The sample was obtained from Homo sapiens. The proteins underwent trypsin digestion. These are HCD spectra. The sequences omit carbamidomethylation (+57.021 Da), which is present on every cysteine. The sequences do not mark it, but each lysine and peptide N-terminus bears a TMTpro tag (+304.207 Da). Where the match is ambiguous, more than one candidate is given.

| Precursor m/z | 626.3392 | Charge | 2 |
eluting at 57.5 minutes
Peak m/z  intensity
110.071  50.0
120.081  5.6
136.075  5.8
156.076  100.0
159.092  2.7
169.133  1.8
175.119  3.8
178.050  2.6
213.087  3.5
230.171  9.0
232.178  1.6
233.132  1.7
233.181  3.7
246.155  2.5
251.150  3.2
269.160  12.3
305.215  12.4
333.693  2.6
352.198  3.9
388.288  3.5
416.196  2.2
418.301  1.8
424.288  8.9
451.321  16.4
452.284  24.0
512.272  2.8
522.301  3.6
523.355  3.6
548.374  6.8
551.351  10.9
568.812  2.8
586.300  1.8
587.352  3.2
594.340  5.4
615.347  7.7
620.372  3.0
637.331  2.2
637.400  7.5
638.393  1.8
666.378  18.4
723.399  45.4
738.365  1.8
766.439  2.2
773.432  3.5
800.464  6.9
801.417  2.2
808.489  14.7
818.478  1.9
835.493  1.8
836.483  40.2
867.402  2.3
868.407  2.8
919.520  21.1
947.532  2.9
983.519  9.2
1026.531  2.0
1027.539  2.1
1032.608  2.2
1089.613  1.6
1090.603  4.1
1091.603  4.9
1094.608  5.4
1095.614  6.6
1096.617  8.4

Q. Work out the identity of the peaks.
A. 110.071 immonium H, 120.081 immonium F, 156.076 y1, 251.150 y2-H2O, 269.160 y2, 305.215 cleaved tag, 352.198 y3-CH4SO, 416.196 y3, 424.288 a1, 452.284 b1, 522.301 y5-CH4SO, 523.355 a2, 551.351 b2, 586.300 y5, 594.340 precursor-CH4SO++, 637.331 y6-CH4SO, 666.378 b3, 723.399 b4, 808.489 a5, 818.478 b5-H2O, 836.483 b5, 919.520 b6-CH4SO, 983.519 b6, 1032.608 b7-CH4SO

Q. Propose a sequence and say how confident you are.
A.
- FVDGLM[Oxidation]IH	99%

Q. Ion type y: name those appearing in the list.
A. y1, y2, y3 and y5.

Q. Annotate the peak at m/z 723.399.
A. Peak at m/z 723.399, assigned b4: the first 4 residues (FVDG), charge 1+.